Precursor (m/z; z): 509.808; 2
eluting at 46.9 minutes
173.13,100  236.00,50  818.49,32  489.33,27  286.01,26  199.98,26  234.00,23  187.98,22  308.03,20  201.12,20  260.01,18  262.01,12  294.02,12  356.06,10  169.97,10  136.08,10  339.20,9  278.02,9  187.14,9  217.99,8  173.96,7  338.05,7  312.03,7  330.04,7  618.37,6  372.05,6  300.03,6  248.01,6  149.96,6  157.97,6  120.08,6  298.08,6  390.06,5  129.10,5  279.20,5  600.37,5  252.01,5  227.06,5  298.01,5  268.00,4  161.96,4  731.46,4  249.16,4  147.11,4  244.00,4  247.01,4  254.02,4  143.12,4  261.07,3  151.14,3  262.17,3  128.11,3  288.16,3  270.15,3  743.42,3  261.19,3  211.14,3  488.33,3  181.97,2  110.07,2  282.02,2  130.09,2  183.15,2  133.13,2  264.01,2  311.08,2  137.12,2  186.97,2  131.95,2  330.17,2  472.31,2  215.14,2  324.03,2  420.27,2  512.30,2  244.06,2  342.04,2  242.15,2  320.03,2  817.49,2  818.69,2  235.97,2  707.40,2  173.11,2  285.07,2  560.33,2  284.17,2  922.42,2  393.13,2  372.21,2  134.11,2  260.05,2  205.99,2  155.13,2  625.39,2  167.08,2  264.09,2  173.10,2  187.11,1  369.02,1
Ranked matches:
  SISLEPLQK[Label:2H(4)] [firm, 99%]
Mods: a SILAC label on K9 | Molecular formula: C45H75[2H]4N11O15 | Monoisotopic mass: 1017.6008 Da | Explained intensity: 33% | Bonds covered: 6 of 8 | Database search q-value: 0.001 | Protein's organism: Homo sapiens | Residues the ladder does not order: S1-I2, P6-L7
Marked peaks:
* 173.13 = a2
* 818.49 = y7
* 489.33 = y4
* 201.12 = b2
* 339.20 = internal PLQ
* 618.37 = y5
* 279.20 = y2
* 600.37 = y5-H2O
* 731.46 = y6
* 151.14 = y1
* 262.17 = y2-NH3
* 288.16 = b3
* 270.15 = b3-H2O
* 261.19 = y2-H2O
* 133.13 = y1-H2O
* 330.17 = internal SLE
* 472.31 = y4-NH3
* 134.11 = y1-NH3

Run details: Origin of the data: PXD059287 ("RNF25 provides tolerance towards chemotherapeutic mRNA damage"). Organism(s): Homo sapiens. Recorded for this sample: strain: HAP1; material: cells; dose: 5 µM; time: 4 hours; extract: diGly (ubiquitin remnant) peptide enrichment. The proteins underwent trypsin digestion. Acquisition details: instrument Q Exactive Plus, fragmentation HCD.